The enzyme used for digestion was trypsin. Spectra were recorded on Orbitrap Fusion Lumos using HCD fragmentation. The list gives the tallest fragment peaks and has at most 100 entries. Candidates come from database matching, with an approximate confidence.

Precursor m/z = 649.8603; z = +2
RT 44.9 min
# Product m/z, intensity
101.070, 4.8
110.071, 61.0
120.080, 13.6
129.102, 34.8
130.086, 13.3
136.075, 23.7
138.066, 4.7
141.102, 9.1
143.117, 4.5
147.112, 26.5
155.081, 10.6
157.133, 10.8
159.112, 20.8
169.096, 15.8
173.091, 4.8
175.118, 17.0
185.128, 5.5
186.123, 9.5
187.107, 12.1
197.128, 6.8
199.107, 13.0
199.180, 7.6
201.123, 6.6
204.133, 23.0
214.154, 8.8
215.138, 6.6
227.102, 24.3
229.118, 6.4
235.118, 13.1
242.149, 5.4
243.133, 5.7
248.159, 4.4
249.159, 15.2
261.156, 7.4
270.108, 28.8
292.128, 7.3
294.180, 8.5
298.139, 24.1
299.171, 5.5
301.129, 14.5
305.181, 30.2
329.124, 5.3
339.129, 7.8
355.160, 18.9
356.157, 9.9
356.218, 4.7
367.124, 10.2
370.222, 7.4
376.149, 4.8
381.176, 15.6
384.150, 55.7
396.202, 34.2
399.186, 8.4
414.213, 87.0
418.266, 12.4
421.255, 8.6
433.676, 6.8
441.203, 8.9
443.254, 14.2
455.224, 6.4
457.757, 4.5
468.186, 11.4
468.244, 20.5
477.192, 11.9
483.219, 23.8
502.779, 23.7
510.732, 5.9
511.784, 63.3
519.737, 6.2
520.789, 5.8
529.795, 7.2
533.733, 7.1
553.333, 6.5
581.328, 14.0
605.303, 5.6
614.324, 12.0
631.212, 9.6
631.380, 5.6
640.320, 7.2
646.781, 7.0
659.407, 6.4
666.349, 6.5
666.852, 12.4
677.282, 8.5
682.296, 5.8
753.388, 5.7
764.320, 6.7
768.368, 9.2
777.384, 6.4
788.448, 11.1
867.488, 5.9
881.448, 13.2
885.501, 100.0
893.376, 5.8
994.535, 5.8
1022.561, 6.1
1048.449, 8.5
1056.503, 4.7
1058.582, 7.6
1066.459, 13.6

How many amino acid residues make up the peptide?
Residues: 11.

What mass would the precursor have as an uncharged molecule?
By the relation M = (m/z − 1.00728) × 2, M is 1297.706 Da.

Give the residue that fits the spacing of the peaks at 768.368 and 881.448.
It works out to 113.080, which fits leucine or isoleucine (L/I) (residue mass 113.084).

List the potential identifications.
LYHPEQIITGK (0.99)

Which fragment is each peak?
m/z 101.070: Q immonium
m/z 110.071: H immonium
m/z 129.102: y1-H2O
m/z 130.086: y1-NH3
m/z 136.075: Y immonium
m/z 147.112: y1
m/z 186.123: y2-H2O
m/z 187.107: y2-NH3
m/z 197.128: internal-IT-H2O
m/z 199.107: internal-PE-CO
m/z 204.133: y2
m/z 214.154: internal-QI-CO
m/z 215.138: internal-IT
m/z 227.102: internal-PE
m/z 235.118: internal-HP
m/z 242.149: internal-QI
m/z 249.159: a2
m/z 301.129: internal-YH
m/z 305.181: y3
m/z 355.160: internal-PEQ
m/z 396.202: b3-H2O
m/z 414.213: b3
m/z 418.266: y4
m/z 443.254: y8^2
m/z 468.244: internal-PEQI
m/z 502.779: y9-H2O^2
m/z 511.784: y9^2
m/z 581.328: internal-PEQII
m/z 659.407: y6
m/z 768.368: b6
m/z 788.448: y7
m/z 867.488: y8-H2O
m/z 881.448: b7
m/z 885.501: y8
m/z 994.535: b8
m/z 1022.561: y9